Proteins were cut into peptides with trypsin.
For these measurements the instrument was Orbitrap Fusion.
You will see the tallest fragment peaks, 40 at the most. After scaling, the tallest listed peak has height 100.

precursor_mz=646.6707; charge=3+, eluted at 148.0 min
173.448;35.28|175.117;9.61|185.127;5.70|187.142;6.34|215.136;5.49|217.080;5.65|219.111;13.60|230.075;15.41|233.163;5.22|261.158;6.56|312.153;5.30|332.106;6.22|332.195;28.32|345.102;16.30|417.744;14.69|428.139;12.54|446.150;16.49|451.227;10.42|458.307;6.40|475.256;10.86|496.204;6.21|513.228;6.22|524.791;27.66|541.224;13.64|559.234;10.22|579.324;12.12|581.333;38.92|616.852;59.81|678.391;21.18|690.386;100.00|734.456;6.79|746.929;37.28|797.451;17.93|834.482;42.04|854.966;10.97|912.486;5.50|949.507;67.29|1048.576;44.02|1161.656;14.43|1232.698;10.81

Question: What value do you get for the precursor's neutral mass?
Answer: Using (m/z − 1.00728) × 3, the mass is 1936.990 Da.

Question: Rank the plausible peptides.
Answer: {"GGDDTLFALVDGVVKFER": "high"}

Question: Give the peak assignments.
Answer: y1 = 175.117; int(AL) = 185.127; int(TL-28) = 187.142; int(TL) = 215.136; int(DT) = 217.080; int(FA) = 219.111; b3 = 230.075; int(LF-28) = 233.163; int(LF) = 261.158; int(DDT) = 332.106; int(LFA) = 332.195; b4 = 345.102; y7(2+) = 417.744; b5-18 = 428.139; b5 = 446.150; y3 = 451.227; y8(2+) = 475.256; y9(2+) = 524.791; b6-18 = 541.224; b6 = 559.234; y4 = 579.324; y10(2+) = 581.333; y11(2+) = 616.852; y5 = 678.391; y12(2+) = 690.386; y13(2+) = 746.929; y14(2+) = 797.451; y7 = 834.482; y15(2+) = 854.966; y16(2+) = 912.486; y8 = 949.507; y9 = 1048.576; y10 = 1161.656; y11 = 1232.698

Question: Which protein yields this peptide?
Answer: Large ribosomal subunit protein bL27 (rpmA, A0A3E2VHM0, Enterocloster citroniae), residues 62 to 79; number of other genes with the same peptide: 1.

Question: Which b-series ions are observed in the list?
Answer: b3, b4, b5 and b6.

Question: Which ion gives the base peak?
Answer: m/z: 690.386 | Ion: y12(2+) | Description: the last 12 residues (FALVDGVVKFER), charge 2+